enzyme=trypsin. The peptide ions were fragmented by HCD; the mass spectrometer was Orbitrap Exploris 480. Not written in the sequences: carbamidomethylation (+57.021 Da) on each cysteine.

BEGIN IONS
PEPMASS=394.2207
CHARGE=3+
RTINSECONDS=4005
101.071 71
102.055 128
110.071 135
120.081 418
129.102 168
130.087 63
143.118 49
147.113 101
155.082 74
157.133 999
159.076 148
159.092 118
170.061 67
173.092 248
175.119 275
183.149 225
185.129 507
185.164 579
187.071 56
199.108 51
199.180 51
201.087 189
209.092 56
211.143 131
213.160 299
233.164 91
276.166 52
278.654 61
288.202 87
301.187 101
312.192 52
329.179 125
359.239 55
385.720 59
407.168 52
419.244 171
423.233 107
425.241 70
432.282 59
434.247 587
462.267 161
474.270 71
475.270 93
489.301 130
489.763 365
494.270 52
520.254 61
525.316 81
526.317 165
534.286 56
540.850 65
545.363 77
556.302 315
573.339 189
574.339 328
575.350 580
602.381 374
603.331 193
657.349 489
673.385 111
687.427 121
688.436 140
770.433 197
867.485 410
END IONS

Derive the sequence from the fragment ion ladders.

With m/z 394.2207 and charge 3+, the precursor has a neutral mass of 1179.640 Da.

For the y series, read from the C-terminus and start from water plus a proton (19.018):
y1 175.119: +156.101 = R
y2 288.202: +113.083 = L/I
y3 419.244: +131.042 = M
y4 556.302: +137.058 = H
y5 657.349: +101.047 = T
y6 770.433: +113.084 = L/I
y7 867.485: +97.052 = P
Interval from the last y ion to the full peptide (MH+): 313.16 = a stretch of undetermined residues

These steps get as far as [313.16]PLTHMLR, leaving the gaps open. L is written for L/I.

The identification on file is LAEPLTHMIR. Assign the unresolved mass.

- LAE: calculated 313.164, observed 313.16
Total: 1179.643 Da calculated, 1179.640 Da from the precursor.

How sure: 0.99
Peaks accounted for: 157.13 (a2), 434.25 (y7 2+), 185.13 (b2), 657.35 (y5), 867.49 (y7), 489.76 (y8-H2O 2+), 556.30 (y4), 175.12 (y1), 173.09 (AE-CO internal), 183.15 (PL-CO internal), 770.43 (y6), 201.09 (AE internal), 419.24 (y3), 110.07 (imm H), 211.14 (PL internal), 102.06 (imm E), 329.18 (y5 2+), 288.20 (y2), 425.24 (y7-H2O 2+), 278.65 (y4 2+), 385.72 (y6 2+), 534.29 (y9 2+), 312.19 (PLT internal)